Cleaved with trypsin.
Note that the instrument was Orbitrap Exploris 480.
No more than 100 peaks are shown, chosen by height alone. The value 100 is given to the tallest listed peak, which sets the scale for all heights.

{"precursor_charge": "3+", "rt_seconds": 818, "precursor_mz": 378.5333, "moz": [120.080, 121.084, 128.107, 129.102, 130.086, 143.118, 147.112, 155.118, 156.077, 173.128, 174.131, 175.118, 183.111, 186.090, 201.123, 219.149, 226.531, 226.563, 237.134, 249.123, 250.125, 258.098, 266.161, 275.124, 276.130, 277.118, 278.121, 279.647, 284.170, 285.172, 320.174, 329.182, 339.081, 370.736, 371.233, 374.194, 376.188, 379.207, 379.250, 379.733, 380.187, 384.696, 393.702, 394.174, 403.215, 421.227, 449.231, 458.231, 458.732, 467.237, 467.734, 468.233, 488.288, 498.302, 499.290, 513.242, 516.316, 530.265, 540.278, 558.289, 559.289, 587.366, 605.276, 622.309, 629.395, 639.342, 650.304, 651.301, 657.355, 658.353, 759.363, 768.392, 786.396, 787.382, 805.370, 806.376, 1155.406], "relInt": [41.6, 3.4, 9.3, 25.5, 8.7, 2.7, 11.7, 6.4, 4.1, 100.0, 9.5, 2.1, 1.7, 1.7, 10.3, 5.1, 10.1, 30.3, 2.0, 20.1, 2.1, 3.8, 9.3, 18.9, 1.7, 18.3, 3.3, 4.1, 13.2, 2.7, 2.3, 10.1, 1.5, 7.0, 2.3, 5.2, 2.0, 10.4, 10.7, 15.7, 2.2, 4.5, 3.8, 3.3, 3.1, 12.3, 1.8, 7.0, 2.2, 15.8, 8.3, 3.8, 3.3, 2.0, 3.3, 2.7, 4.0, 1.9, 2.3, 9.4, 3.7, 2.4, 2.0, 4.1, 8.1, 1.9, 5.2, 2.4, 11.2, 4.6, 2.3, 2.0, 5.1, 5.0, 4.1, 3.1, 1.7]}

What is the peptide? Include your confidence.
* TVFEVHHHK (confidence 0.99)

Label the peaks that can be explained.
173.128 is a2 | 120.080 is imm(F) | 129.102 is y1-H2O | 249.123 is int. FE-CO | 275.124 is int. HH | 277.118 is int. FE | 467.237 is y7++ | 284.170 is y2 | 421.227 is y3 | 147.112 is y1 | 657.355 is y5 | 201.123 is b2 | 329.182 is y5++ | 174.131 is a2 isotope | 558.289 is y4 | 266.161 is y2-H2O | 130.086 is y1-NH3 | 467.734 is y7++ isotope | 458.231 is y7-H2O++ | 374.194 is int. VHH | 786.396 is y6 | 658.353 is y5 isotope | 384.696 is y6-H2O++ | 279.647 is y4++ | 393.702 is y6++ | 468.233 is y7++ 2nd isotope | 559.289 is y4 isotope | 121.084 is imm(F) isotope | 278.121 is int. FE isotope | 285.172 is y2 isotope | 513.242 is int. FEVH | 540.278 is y4-H2O | 458.732 is y7-H2O++ isotope | 250.125 is int. FE-CO isotope | 237.134 is int. VH | 768.392 is y6-H2O | 376.188 is int. VFE | 276.130 is int. HH isotope | 183.111 is b2-H2O

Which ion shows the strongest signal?
The peak at m/z 173.128 comes from a2, that is, the first 2 residues (TV), charge 1+, minus CO.